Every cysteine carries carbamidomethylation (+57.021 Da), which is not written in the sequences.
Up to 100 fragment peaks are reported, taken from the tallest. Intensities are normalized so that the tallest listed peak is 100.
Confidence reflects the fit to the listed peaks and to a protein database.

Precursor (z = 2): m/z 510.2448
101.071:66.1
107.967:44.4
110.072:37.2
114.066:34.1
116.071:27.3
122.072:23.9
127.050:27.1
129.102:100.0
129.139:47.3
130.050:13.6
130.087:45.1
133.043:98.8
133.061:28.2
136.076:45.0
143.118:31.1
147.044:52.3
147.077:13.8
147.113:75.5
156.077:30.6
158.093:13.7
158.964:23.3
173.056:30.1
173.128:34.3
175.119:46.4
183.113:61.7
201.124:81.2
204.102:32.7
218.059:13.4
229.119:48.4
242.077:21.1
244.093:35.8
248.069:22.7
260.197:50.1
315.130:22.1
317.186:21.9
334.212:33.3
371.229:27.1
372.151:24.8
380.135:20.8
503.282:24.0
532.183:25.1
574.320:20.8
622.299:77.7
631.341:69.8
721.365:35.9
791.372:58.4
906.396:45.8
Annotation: 147.113 is y1 | 260.197 is y2 | 503.282 is y4 | 574.320 is y5 | 631.341 is y6 | 791.372 is y7 | 906.396 is y8 | 229.119 is b2 | 129.102 is y1-18 | 130.087 is y1-17 | 371.229 is y3-18 | 201.124 is a2 | 315.130 is int(ANE) | 372.151 is int(GANE) | 133.043 is imm. C(cam)
Peptide candidates:
  LDCGANEIK (confidence 0.99)
Formula: C41H70N12O16S | Share of listed intensity explained: 42% | Backbone bonds with an ion: 7 of 8 | Neutral mass: 1018.475 Da | Peptide ends: one end was not made by the enzyme

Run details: Sample from Rattus norvegicus. Sample details: method: nanoLC-MS/MS, data-dependent acquisition, label-free. Protein cleavage by trypsin.